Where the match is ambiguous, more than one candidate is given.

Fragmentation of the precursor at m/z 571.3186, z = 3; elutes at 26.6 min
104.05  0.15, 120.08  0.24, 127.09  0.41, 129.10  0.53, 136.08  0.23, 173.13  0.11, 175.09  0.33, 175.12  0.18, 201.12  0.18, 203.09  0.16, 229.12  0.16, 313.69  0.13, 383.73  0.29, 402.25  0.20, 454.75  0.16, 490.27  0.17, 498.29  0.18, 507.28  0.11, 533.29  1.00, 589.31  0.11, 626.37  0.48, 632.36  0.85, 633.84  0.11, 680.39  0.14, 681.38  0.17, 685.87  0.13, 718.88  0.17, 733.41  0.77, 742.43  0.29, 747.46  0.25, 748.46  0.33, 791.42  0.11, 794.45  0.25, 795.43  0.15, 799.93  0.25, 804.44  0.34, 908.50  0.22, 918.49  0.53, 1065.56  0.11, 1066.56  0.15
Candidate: LDLRQPANATVMNLR
Est. probability: 99%
Formula: C72H126N24O22S
Precursor error: +8.2 ppm
Matched intensity: 58%
Protein match: Carbamoyl phosphate synthase large chain (carB, Q72FQ1)
Protein positions: 689-703
Taxon: Nitratidesulfovibrio vulgaris
Neutral mass: 1710.934 Da
Peak annotations: {"immonium M": 104.05, "y1": 175.12, "a2": 201.12, "b2": 229.12, "b5²⁺": 313.69, "y3": 402.25, "b8²⁺": 454.75, "b9²⁺": 490.27, "y4": 533.29, "b5": 626.37, "y5": 632.36, "y12²⁺": 685.87, "y6": 733.41, "y14-NH3²⁺": 791.42, "b7": 794.45, "y14²⁺": 799.93, "y7": 804.44, "b8": 908.50, "y8": 918.49}

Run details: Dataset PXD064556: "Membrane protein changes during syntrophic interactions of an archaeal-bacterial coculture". The study's record names Nitratidesulfovibrio vulgaris str. Hildenborough and Methanococcus maripaludis S2. Conditions of this sample: material: whole cells; medium: CCMA medium, anaerobic, 37 °C; time: stationary phase. Proteolysis: trypsin. Spectra were recorded on Orbitrap Exploris 480 using HCD fragmentation.